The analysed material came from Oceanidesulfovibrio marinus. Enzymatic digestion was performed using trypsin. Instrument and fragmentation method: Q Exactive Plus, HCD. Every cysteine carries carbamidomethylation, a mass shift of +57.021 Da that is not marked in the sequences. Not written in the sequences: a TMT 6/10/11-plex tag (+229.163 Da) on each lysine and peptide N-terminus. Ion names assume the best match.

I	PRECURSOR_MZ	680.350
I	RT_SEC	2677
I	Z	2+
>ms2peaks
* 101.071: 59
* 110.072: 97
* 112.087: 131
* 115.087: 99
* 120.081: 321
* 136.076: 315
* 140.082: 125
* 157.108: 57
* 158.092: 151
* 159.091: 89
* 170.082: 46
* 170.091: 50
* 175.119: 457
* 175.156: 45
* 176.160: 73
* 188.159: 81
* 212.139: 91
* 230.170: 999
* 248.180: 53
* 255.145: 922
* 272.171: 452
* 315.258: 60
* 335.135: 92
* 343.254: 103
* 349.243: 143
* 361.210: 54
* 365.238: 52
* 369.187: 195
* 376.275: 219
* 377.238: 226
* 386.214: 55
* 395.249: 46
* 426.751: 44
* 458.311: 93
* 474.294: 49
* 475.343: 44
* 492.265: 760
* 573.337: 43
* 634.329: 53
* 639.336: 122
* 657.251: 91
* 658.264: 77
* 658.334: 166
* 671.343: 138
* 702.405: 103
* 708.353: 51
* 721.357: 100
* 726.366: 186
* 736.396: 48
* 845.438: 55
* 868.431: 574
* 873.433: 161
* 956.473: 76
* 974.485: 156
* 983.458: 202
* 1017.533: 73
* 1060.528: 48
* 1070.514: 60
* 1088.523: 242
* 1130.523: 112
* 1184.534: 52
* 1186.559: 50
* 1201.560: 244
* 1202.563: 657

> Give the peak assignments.
y1 +R at 175.119, y2 +P at 272.171, y3 +N at 386.214, y5 +FT at 634.329, y6 +S at 721.357, y7 +F at 868.431, y8 +D at 983.458, b1 +F at 377.238, b2 +D at 492.265, b3 +F at 639.336, b4 +S at 726.366, b5 +F at 873.433, b6 +T at 974.485, b7 +N at 1088.523, y1-H2O at 157.108, y1-NH3 at 158.092, y2-NH3 at 255.145, y3-NH3 at 369.187, b4-H2O at 708.353, b6-H2O at 956.473, b7-H2O at 1070.514, a1 at 349.243, a5 at 845.438, a7 at 1060.528, prec-H2O^2 at 671.343, immonium R-NH3 at 112.087, immonium F at 120.081, cleaved tag at 230.170

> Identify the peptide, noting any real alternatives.
FDFSFTNPR
How sure: firm

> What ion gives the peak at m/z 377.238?
The signal at m/z 377.238 is annotated b1: the first residue (F), charge 1+.

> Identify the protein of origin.
Outer membrane protein assembly factor BamA (bamA, A0A6P1ZCM2), residues 612 to 620.

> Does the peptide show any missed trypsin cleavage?
No missed cleavages.